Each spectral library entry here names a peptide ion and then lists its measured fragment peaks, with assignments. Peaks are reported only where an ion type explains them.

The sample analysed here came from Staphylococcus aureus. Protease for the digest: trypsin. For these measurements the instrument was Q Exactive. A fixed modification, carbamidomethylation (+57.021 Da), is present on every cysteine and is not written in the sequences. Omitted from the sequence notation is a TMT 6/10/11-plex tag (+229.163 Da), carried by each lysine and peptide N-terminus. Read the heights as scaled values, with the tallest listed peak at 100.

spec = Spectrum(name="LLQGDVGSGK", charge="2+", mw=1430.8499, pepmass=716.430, ms2={1089.6095: (28.27, "y9"), 1056.5846: (3.46, "b9"), 999.5692: (4.50, "b8"), 976.5261: (19.92, "y8"), 959.5010: (10.10, "y8-NH3"), 958.5153: (3.74, "y8-H2O"), 912.5337: (6.70, "b7"), 855.5135: (10.06, "b6"), 848.4675: (33.64, "y7"), 827.5208: (2.63, "a6"), 791.4465: (8.54, "y6"), 756.4454: (51.03, "b5"), 676.4189: (45.65, "y5"), 641.4178: (5.72, "b4"), 584.3972: (20.92, "b3"), 577.3505: (32.96, "y4"), 556.4019: (5.59, "a3"), 520.3292: (10.33, "y3"), 456.3382: (30.57, "b2"), 433.2970: (13.21, "y2"), 428.3435: (6.29, "a2"), 415.2867: (3.23, "y2-H2O"), 376.2757: (12.49, "y1"), 343.2543: (52.29, "b1"), 315.2593: (23.14, "a1"), 230.1702: (100.00, "tag ion")})
Reliability: near certain

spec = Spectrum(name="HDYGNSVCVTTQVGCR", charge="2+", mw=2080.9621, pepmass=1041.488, ms2={1715.7441: (10.67, "y15"), 1698.7247: (4.72, "y15-NH3"), 1600.7181: (23.34, "y14"), 1437.6565: (12.18, "y13"), 1380.6311: (4.65, "y12"), 1266.5925: (9.32, "y11"), 1261.5864: (6.12, "b9"), 1179.5618: (5.19, "y10"), 1162.5129: (16.96, "b8"), 1080.4888: (13.50, "y9"), 1002.4845: (11.08, "b7"), 984.4751: (5.11, "b7-H2O"), 974.4872: (4.91, "a7"), 903.4140: (14.61, "b6"), 885.4057: (8.77, "b6-H2O"), 821.3925: (10.61, "y7"), 816.3823: (13.67, "b5"), 788.3858: (4.46, "a5"), 720.3404: (5.54, "y6"), 702.3408: (7.24, "b4"), 645.3185: (14.79, "b3"), 617.3235: (7.46, "a3"), 491.2380: (8.04, "y4"), 482.2557: (89.70, "b2"), 474.2123: (4.69, "y4-NH3"), 392.1710: (12.10, "y3"), 375.1445: (12.45, "y3-NH3"), 367.2288: (41.89, "b1"), 339.2339: (19.76, "a1"), 318.1226: (7.37, "y2-NH3"), 230.1700: (100.00, "tag ion"), 218.0591: (6.42, "int(GC)"), 175.1189: (22.72, "y1"), 158.0922: (4.38, "y1-NH3"), 133.0431: (4.63, "imm. C(cam)"), 112.0873: (6.12, "imm. R-NH3"), 110.0714: (4.32, "imm. H"), 101.0712: (4.46, "imm. Q")})
Reliability: near certain